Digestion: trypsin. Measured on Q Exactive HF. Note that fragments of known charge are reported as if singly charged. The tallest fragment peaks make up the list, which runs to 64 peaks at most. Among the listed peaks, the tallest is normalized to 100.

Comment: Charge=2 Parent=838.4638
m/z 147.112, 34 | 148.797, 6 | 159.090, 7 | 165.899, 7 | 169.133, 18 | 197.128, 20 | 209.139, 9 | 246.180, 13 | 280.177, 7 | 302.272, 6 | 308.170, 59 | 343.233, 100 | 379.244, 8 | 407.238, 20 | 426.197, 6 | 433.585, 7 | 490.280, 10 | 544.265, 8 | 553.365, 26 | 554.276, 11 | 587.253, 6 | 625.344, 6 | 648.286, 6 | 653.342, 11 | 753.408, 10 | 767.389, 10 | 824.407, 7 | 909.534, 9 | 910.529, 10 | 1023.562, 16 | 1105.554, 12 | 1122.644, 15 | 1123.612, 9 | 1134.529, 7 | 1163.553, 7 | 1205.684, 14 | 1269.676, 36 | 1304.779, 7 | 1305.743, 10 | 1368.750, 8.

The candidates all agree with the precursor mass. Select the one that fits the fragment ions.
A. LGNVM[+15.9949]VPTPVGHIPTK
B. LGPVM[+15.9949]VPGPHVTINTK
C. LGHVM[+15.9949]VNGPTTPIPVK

Chosen: C (LGHVM[+15.9949]VNGPTTPIPVK). For the b and y ions, the match counts are 2 for A, 2 for B and 15 for C.

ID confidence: confident, 99%
Assigned peaks:
343.233,y3
308.170,b3
1269.676,y12
147.112,y1
553.365,y5
197.128,int. PV
407.238,b4
169.133,int. PV-CO
1122.644,y11
1205.684,y12-CH4SO
246.180,y2
1105.554,b11-H2O
653.342,b6
554.276,b5
910.529,y9 iso1
767.389,b7
753.408,y14^2
909.534,y9
1368.750,y13
379.244,a4
824.407,b8
280.177,a3
625.344,a6